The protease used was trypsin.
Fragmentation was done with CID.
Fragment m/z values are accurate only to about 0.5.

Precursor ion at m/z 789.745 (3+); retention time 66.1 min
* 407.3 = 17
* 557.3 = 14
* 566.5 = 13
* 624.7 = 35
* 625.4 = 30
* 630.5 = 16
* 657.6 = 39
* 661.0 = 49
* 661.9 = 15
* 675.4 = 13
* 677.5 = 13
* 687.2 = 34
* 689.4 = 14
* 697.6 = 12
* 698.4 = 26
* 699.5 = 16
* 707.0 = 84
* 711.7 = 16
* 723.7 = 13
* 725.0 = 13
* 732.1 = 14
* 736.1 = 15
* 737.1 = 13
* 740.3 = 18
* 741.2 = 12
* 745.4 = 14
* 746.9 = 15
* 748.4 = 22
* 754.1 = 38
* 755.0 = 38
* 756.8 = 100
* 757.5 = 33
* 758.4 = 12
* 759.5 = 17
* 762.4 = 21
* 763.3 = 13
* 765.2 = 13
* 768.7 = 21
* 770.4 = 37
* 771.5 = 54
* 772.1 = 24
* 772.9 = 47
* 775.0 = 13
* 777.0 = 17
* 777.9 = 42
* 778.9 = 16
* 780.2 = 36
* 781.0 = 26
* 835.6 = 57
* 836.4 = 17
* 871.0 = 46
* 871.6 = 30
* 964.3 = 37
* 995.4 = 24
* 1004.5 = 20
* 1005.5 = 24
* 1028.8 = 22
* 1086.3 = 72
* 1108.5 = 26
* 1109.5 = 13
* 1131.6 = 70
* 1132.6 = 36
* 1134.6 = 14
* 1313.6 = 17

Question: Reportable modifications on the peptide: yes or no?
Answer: No reportable modification.

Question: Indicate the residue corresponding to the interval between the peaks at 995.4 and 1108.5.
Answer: The gap is 113.1, which matches leucine or isoleucine (L/I), residue mass 113.1.

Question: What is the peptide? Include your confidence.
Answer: VPDEWAPAEIKPYTPGENLLK (confident, 99%)

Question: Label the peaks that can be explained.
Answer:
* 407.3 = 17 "unassigned"
* 557.3 = 14 "unassigned"
* 566.5 = 13 "y(10) 2+"
* 624.7 = 35 "unassigned"
* 625.4 = 30 "unassigned"
* 630.5 = 16 "y(11) 2+"
* 657.6 = 39 "unassigned"
* 661.0 = 49 "unassigned"
* 661.9 = 15 "unassigned"
* 675.4 = 13 "unassigned"
* 677.5 = 13 "unassigned"
* 687.2 = 34 "y(12) 2+"
* 689.4 = 14 "unassigned"
* 697.6 = 12 "unassigned"
* 698.4 = 26 "b(6)"
* 699.5 = 16 "b(6) M+1"
* 707.0 = 84 "unassigned"
* 711.7 = 16 "unassigned"
* 723.7 = 13 "unassigned"
* 725.0 = 13 "unassigned"
* 732.1 = 14 "unassigned"
* 736.1 = 15 "unassigned"
* 737.1 = 13 "unassigned"
* 740.3 = 18 "unassigned"
* 741.2 = 12 "unassigned"
* 745.4 = 14 "unassigned"
* 746.9 = 15 "unassigned"
* 748.4 = 22 "unassigned"
* 754.1 = 38 "unassigned"
* 755.0 = 38 "unassigned"
* 756.8 = 100 "y(20) 3+"
* 757.5 = 33 "unassigned"
* 758.4 = 12 "unassigned"
* 759.5 = 17 "unassigned"
* 762.4 = 21 "unassigned"
* 763.3 = 13 "unassigned"
* 765.2 = 13 "unassigned"
* 768.7 = 21 "unassigned"
* 770.4 = 37 "y(7)"
* 771.5 = 54 "unassigned"
* 772.1 = 24 "unassigned"
* 772.9 = 47 "unassigned"
* 775.0 = 13 "unassigned"
* 777.0 = 17 "unassigned"
* 777.9 = 42 "unassigned"
* 778.9 = 16 "unassigned"
* 780.2 = 36 "unassigned"
* 781.0 = 26 "unassigned"
* 835.6 = 57 "y(15) 2+"
* 836.4 = 17 "unassigned"
* 871.0 = 46 "y(16) 2+"
* 871.6 = 30 "y(8)"
* 964.3 = 37 "y(17) 2+"
* 995.4 = 24 "b(9)"
* 1004.5 = 20 "unassigned"
* 1005.5 = 24 "unassigned"
* 1028.8 = 22 "y(18) 2+"
* 1086.3 = 72 "y(19) 2+"
* 1108.5 = 26 "b(10)"
* 1109.5 = 13 "b(10) M+1"
* 1131.6 = 70 "y(10)"
* 1132.6 = 36 "y(10) M+1"
* 1134.6 = 14 "y(20) 2+"
* 1313.6 = 17 "unassigned"

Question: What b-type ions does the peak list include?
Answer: b6, b9 and b10.

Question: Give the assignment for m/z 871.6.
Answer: m/z 871.6 represents y(8), namely the last 8 residues (TPGENLLK), charge 1+.

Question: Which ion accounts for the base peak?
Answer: That peak, m/z 756.8, is y(20) 3+: the last 20 residues (PDEWAPAEIKPYTPGENLLK), charge 3+.